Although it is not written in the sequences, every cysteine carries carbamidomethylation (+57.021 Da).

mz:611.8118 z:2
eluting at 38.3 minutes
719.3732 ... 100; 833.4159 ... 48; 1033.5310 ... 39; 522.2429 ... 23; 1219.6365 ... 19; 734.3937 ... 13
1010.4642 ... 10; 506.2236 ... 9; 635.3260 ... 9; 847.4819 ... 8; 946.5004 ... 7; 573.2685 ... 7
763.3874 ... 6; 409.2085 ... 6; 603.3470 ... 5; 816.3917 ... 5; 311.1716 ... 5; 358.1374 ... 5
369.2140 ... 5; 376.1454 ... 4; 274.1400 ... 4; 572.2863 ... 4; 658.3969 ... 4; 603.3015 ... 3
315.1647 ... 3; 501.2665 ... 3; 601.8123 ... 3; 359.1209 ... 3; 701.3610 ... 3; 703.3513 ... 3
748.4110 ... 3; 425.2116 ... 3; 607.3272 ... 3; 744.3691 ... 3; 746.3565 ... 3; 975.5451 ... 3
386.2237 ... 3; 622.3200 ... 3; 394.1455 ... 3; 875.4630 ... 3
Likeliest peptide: VIKDFMIQGGD
Estimated probability: 0.90
Mods: none | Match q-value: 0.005 | Residues whose order the peaks leave open: V1-I2, K3-F5, G9-D11
Peak annotations:
ion	m/z
y4	376.1454
y9	1010.4642
b5	603.3470
b6	734.3937
b7	847.4819
b8	975.5451
y4-H2O	358.1374
y4-NH3	359.1209
parent-NH3^2	603.3015

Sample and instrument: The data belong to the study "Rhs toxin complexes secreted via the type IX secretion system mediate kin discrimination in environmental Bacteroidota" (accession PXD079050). The origin of the sample is Chryseobacterium nematophagum. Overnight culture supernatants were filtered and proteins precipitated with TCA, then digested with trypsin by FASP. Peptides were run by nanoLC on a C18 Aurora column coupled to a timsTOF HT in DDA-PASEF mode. Sample conditions: material: culture supernatant (secreted proteins); genotype: wild type; time: overnight culture; extract: TCA precipitation. The peptides result from digestion with trypsin. Acquisition was done on timsTOF HT.